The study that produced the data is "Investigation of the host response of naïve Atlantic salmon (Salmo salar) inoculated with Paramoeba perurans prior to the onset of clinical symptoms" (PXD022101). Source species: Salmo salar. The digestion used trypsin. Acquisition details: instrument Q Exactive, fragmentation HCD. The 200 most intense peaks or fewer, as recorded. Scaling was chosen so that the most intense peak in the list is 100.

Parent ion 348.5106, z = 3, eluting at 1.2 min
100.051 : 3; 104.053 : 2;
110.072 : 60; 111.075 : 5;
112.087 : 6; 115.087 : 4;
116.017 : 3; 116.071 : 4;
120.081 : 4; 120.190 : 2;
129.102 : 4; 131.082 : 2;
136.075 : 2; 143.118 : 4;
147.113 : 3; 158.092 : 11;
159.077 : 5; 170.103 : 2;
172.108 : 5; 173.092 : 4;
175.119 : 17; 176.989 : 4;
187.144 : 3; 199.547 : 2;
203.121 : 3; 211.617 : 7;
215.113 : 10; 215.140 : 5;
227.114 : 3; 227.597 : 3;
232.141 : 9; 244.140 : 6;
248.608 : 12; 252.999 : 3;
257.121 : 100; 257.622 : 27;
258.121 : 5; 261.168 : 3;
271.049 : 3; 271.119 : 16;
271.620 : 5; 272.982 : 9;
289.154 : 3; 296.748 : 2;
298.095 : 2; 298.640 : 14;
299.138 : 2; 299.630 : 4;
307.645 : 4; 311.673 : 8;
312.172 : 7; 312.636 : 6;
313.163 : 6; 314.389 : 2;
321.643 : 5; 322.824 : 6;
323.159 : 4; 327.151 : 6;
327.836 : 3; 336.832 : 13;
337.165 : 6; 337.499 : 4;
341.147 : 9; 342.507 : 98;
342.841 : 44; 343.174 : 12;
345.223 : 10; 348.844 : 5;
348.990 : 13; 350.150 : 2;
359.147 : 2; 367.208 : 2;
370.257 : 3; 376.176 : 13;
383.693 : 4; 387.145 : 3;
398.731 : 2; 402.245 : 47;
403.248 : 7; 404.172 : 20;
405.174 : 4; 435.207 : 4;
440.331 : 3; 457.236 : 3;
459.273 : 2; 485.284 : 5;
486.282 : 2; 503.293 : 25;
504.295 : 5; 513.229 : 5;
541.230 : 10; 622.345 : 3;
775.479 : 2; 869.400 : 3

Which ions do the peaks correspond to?
ion	m/z
y1 +R	175.119
y2 +G	232.141
y3 +L	345.223
y4 +G	402.245
y5 +T	503.293
b2 +RS	244.140
b3 +C[+57.0215]	404.172
b4 +H	541.230
b4^2	271.119
b5^2 +T	321.643
b6^2 +G	350.150
b8 +LG	869.400
b8^2	435.207
y1-NH3	158.092
y2-NH3	215.113
y5-H2O	485.284
y6-H2O	622.345
y6-H2O^2	311.673
b2-NH3	227.114
b3-NH3	387.145
b5-H2O^2	312.636
b6-H2O^2	341.147
a3	376.176
parent-H2O^3	342.507
int. TG-CO	131.082
int. TG	159.077
int. C[+57.0215]H	298.095
Imm-H	110.072
Imm-R-NH3	112.087
Imm-H+i	111.075
b4^2+i	271.620
parent-H2O^3+i	342.841
parent-H2O^3+2i	343.174
y4+i	403.248
b3+i	405.174
y5+i	504.295

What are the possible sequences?
* RSC[+57.0215]HTGLGR [almost certain, 99%]

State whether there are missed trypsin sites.
n = 1; after R1.